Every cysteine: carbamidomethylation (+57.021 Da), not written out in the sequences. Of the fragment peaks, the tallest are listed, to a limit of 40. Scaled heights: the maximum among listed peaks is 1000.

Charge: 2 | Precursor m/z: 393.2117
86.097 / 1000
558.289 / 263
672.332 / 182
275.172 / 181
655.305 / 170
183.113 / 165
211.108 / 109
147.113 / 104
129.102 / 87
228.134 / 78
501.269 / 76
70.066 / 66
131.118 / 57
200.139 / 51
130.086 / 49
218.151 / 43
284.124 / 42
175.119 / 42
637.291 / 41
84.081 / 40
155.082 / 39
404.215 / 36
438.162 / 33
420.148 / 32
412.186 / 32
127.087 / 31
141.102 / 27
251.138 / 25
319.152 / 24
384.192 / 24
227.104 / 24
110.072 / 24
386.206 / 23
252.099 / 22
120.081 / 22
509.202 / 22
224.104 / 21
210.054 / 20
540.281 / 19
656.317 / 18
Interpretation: LNGPEGAK (99%)
Monoisotopic mass: 784.4079 Da
Bonds covered: 7 of 7
Residues the ladder does not order: none
Fragment annotation:
86.097,Imm-L/I
558.289,y6
672.332,y7
275.172,y3
655.305,y7-17
211.108,b2-17
147.113,y1
129.102,y1-18
228.134,b2
501.269,y5
70.066,Imm-P
200.139,a2
130.086,y1-17
218.151,y2
284.124,internal-GPE
84.081,Imm-K-17
155.082,internal-GP
404.215,y4
127.087,internal-GP-28
251.138,y5(2+)
227.104,internal-PE
386.206,y4-18
540.281,y6-18

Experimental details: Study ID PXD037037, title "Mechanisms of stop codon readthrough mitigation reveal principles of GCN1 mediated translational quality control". The study's record names Caenorhabditis elegans and Homo sapiens. The sample was digested using trypsin. For these measurements the instrument was Q Exactive HF and fragmentation was done by HCD.